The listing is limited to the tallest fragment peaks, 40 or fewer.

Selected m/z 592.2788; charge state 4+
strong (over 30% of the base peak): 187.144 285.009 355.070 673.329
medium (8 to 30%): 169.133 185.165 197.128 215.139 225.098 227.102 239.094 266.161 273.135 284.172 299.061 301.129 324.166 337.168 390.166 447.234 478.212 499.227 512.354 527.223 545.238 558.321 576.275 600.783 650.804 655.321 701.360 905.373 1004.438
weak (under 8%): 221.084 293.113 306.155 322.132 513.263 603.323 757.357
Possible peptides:
#1 TIVSHYW(+15.99)HLM(+15.99)ETYPEYHK	0.35
#2 none of these	0.65
Assigned peaks: a2 = 187.144 | b2-H2O = 197.128 | b2 = 215.139 | int(SH) = 225.098 | int(PE) = 227.102 | y2-H2O = 266.161 | int(HY-CO) = 273.135 | y2 = 284.172 | int(EY) = 293.113 | int(HY) = 301.129 | int(VSH-H2O) = 306.155 | int(VSH) = 324.166 | y5^2 = 337.168 | int(LM(+15.99)E) = 390.166 | y3 = 447.234 | int(PEYH) = 527.223 | y4 = 576.275 | b10^2 = 650.804 | y5-H2O = 655.321 | y5 = 673.329 | b6 = 701.360

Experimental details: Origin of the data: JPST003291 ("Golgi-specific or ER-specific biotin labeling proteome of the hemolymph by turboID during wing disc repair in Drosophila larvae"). Sampled organism(s): Drosophila melanogaster. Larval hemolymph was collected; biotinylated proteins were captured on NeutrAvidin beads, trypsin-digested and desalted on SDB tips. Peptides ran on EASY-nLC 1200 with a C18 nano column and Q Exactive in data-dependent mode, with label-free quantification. Experimental condition: material: larval hemolymph; genotype: fat body Mgat2-V5-TurboID (Golgi-targeted); treatment: wing disc ablation. For digestion, trypsin was used. Setup: Q Exactive, HCD.